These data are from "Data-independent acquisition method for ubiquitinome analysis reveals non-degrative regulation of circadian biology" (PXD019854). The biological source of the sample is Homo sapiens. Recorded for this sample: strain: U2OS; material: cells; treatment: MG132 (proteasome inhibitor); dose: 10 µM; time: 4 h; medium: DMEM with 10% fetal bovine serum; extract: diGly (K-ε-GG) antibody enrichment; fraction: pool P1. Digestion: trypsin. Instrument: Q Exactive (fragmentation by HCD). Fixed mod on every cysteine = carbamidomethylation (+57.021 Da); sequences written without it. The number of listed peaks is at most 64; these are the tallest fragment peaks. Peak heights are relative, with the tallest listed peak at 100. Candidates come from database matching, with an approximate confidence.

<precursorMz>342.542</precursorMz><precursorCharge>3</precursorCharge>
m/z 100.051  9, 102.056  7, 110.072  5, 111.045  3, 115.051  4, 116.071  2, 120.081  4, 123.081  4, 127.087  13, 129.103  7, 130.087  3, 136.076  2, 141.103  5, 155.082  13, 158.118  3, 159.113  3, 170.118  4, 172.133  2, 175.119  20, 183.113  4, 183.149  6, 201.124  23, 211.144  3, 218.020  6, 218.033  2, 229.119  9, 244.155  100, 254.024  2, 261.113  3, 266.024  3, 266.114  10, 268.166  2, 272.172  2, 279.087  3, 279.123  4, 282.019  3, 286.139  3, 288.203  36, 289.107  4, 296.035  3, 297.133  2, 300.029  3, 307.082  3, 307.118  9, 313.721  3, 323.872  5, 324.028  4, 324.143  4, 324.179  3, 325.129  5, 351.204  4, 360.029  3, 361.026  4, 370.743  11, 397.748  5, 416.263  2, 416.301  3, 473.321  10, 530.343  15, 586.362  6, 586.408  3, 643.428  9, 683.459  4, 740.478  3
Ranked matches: {"VEGPLK[+114.0429]IR": "confident"}
Calculated mass: 1024.6029 Da | Explained intensity: 29% | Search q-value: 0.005 | Species: Homo sapiens | Measured neutral mass: 1024.604 Da
Fragment annotation: 102.056 = Imm-E, 175.119 = y1, 201.124 = a2, 229.119 = b2, 268.166 = internal GPL, 286.139 = b3, 288.203 = y2, 370.743 = y5²⁺, 530.343 = y3, 643.428 = y4, 740.478 = y5